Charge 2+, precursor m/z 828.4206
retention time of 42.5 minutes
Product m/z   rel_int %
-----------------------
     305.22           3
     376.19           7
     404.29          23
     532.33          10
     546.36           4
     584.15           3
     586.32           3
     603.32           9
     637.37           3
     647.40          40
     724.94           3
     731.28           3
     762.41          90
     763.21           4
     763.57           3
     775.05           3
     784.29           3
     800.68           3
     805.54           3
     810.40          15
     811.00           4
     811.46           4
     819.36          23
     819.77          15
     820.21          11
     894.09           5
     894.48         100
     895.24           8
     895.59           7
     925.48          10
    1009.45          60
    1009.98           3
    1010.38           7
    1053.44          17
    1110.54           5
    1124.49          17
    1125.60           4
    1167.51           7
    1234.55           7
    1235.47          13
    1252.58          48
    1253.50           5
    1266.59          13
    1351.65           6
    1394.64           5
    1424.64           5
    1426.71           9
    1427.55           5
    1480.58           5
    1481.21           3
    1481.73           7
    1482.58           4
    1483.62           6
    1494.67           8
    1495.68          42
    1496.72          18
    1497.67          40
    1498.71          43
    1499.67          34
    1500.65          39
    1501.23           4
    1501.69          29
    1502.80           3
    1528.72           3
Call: (tmtpro)-VQDDYQGGVQSR
Certainty: 99%
Calculated mass: 1654.8236 Da
Error: +1.9 ppm
Explained intensity: 56%
Bonds covered: 11 of 11
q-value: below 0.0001
Organism: Streptomyces formicae
Neutral mass: 1654.827 Da
Order taken from the database: none
Ions assigned: {"y5": 546.36, "y6": 603.32, "y7": 731.28, "y8": 894.48, "y9": 1009.45, "y10": 1124.49, "y11": 1252.58, "b1": 404.29, "b2": 532.33, "b3": 647.40, "b4": 762.41, "b5": 925.48, "b6": 1053.44, "b7": 1110.54, "b8": 1167.51, "b9": 1266.59, "b10": 1394.64, "b11": 1481.73, "y6-NH3": 586.32, "y11-H2O": 1234.55, "y11-NH3": 1235.47, "a1": 376.19, "parent-H2O(2+)": 819.36, "y10+i": 1125.60, "y11+i": 1253.50, "b11+i": 1482.58}

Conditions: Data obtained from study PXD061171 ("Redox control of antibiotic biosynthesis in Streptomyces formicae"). Sample organism: Streptomyces formicae. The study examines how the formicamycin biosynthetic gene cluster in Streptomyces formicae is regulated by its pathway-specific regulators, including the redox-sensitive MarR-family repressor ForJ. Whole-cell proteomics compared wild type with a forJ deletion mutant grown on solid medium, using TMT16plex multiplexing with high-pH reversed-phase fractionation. Digestion protease: trypsin. Fragment spectra were generated by CID and measured on Orbitrap Eclipse. Fragment tolerance: 0.5 m/z.